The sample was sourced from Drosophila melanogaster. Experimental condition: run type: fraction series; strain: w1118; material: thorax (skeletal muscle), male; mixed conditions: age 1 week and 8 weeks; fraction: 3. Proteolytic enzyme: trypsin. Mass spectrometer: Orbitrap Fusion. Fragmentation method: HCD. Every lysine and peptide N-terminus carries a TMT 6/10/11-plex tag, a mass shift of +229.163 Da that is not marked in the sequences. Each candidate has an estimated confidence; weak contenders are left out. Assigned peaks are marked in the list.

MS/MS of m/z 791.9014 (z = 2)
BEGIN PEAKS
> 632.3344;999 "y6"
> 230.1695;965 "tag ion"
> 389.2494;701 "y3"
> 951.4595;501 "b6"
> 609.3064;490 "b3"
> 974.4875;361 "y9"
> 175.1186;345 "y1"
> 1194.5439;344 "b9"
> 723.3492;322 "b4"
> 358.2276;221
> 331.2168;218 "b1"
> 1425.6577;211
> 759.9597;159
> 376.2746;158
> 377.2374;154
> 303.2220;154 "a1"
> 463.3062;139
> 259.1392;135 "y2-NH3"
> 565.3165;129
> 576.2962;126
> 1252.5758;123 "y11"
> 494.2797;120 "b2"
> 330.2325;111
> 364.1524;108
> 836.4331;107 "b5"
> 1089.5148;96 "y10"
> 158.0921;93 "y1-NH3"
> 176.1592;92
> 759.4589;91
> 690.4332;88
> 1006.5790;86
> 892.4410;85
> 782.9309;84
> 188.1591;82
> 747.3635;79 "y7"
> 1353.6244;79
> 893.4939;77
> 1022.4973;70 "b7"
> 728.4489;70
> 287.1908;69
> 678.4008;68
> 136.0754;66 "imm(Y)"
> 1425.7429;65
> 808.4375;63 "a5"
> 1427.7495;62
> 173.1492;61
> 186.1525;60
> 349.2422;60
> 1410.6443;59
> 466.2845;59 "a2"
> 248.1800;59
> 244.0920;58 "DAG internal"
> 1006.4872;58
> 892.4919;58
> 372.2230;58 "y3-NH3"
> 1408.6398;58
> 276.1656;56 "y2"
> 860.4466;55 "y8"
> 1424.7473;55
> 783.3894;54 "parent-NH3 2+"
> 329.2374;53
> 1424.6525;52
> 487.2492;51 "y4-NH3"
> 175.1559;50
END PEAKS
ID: TYDNLDAGDLTR - 99%
Modified residues: only the fixed ones; Formula: C64[13C]4H108N17[15N]O25; Mass error: +2.8 ppm; Explained intensity: 67%; Residues whose order the peaks leave open: G8-D9